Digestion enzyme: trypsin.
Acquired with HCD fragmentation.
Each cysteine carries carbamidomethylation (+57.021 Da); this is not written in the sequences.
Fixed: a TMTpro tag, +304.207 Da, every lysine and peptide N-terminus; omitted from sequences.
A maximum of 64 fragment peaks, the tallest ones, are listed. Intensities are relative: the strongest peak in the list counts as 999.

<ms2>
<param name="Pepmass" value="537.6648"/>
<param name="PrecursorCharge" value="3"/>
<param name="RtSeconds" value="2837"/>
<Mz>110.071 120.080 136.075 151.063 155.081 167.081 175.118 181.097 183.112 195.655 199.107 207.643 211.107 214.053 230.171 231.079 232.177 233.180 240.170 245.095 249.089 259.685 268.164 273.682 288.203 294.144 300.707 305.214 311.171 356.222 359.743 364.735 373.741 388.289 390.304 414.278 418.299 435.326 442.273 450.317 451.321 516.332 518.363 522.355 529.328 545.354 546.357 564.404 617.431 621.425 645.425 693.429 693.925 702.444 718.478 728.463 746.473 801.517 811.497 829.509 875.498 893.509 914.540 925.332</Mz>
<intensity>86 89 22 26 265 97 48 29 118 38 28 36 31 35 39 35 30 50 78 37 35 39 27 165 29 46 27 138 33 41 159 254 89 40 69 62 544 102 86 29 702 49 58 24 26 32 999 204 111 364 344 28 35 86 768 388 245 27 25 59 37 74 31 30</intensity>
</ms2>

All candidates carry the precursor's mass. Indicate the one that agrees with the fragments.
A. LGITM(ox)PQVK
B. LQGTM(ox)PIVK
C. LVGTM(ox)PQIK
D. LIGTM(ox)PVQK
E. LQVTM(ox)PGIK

(E)

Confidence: 0.99
Marked peaks: 155.081 (PG internal), 231.079 (TM(ox)-H2O internal), 245.095 (M(ox)P internal), 249.089 (TM(ox) internal), 268.164 (PGI internal), 305.214 (whole tag), 359.743 (y4++), 390.304 (a1), 418.299 (b1), 451.321 (y1), 516.332 (parent-CH4SO+++), 518.363 (a2), 529.328 (b2-NH3), 546.357 (b2), 564.404 (y2), 617.431 (a3), 621.425 (y3), 645.425 (b3), 718.478 (y4), 728.463 (b4-H2O), 746.473 (b4), 801.517 (y5-CH4SO), 829.509 (b5-CH4SO), 875.498 (b5-H2O), 893.509 (b5)